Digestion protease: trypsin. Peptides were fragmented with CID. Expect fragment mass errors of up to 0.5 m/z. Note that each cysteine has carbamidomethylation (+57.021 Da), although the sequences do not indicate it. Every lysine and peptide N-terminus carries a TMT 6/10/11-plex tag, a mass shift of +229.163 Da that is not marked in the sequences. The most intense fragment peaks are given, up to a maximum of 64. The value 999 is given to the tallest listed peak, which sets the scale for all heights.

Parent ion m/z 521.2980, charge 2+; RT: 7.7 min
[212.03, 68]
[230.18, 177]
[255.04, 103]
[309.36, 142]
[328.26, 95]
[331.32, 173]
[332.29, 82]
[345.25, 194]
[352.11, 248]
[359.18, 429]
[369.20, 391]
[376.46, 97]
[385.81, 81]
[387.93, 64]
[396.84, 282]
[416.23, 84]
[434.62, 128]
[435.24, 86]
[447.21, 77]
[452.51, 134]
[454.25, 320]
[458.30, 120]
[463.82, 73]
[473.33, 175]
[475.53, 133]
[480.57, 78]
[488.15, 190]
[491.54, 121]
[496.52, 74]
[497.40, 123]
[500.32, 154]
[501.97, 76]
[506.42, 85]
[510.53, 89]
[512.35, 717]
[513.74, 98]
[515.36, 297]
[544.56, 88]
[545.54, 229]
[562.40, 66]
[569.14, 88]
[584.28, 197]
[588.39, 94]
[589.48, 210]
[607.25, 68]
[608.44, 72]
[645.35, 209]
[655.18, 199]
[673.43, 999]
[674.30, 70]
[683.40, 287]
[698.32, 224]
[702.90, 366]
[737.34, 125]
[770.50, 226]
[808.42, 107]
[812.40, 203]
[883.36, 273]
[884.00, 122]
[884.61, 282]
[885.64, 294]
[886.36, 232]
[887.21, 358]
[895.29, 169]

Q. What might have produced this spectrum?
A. EVSQPPR
P(correct): 0.95
Not ruled out: none in contention

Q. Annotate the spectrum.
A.
369.20,y3
497.40,y4
584.28,y5
683.40,y6
359.18,b1
458.30,b2
673.43,b4
770.50,b5
331.32,a1
512.35,prec-H2O++
674.30,b4 M+1

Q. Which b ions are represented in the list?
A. b1, b2, b4 and b5.

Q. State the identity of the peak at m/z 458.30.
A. That's b2 at m/z 458.30, in other words the first 2 residues (EV), charge 1+.

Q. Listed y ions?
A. y3, y4, y5 and y6.